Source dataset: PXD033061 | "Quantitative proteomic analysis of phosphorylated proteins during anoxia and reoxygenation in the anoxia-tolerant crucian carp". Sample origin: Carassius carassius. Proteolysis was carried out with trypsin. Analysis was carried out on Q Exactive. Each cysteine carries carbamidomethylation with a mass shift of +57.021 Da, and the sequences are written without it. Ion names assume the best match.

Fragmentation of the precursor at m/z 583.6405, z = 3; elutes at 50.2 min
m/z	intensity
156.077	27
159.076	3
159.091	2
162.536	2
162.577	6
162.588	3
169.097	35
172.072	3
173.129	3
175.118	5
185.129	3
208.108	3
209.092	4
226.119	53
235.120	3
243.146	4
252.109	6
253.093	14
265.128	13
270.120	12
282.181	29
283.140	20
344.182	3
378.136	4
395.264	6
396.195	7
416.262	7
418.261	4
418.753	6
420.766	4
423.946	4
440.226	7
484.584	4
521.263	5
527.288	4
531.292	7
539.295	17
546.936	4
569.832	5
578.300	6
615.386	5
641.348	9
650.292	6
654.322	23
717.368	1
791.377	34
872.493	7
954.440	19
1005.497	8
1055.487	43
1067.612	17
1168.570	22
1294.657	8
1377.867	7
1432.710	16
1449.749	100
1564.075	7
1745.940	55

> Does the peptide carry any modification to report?
No, none to report.

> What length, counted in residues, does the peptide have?
16 residues.

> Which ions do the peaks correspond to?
[(156.077, "y1"), (270.120, "y2"), (440.226, "y4"), (539.295, "y5"), (654.322, "y6"), (791.377, "y7"), (396.195, "y7++"), (954.440, "y8"), (1055.487, "y9"), (1168.570, "y10"), (1449.749, "y13"), (172.072, "b2"), (252.109, "y2-H2O"), (253.093, "y2-NH3"), (1432.710, "y13-NH3"), (283.140, "b3-NH3"), (226.119, "b5-NH3++"), (169.097, "internal PA"), (185.129, "internal AI"), (243.146, "internal NK"), (282.181, "internal PAI"), (395.264, "internal PAIL")]

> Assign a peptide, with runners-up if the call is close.
* GNKPAILTYHDVGLNH | 99%

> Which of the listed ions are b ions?
b2.